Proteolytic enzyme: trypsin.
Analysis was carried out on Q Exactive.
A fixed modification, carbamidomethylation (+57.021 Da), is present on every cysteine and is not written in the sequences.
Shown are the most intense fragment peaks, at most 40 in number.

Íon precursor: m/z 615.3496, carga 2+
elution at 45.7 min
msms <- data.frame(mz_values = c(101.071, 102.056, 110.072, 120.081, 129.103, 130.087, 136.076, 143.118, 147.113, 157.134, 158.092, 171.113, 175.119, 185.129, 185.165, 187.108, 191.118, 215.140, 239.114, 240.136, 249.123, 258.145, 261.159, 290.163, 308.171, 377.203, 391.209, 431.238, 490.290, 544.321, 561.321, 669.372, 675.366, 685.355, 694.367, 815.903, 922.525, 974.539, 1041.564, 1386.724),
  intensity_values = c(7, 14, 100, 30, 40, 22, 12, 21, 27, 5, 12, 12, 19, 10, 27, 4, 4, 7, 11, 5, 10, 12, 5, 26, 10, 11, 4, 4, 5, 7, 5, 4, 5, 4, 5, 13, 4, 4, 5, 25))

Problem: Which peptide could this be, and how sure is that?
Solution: GLHTFIALTEK - firm

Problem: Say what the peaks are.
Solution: {"y1": 147.113, "y3": 377.203, "y4": 490.290, "y5": 561.321, "y8": 922.525, "b2": 171.113, "b3": 308.171, "b6": 669.372, "y1-H2O": 129.103, "y1-NH3": 130.087, "y2-H2O": 258.145, "y9-H2O": 1041.564, "b3-H2O": 290.163, "b4-H2O": 391.209, "a2": 143.118, "IA-CO internal": 157.134, "IA internal": 185.129, "LT internal": 215.140, "HT internal": 239.114, "TF internal": 249.123, "FI internal": 261.159, "E immonium": 102.056, "H immonium": 110.072, "F immonium": 120.081}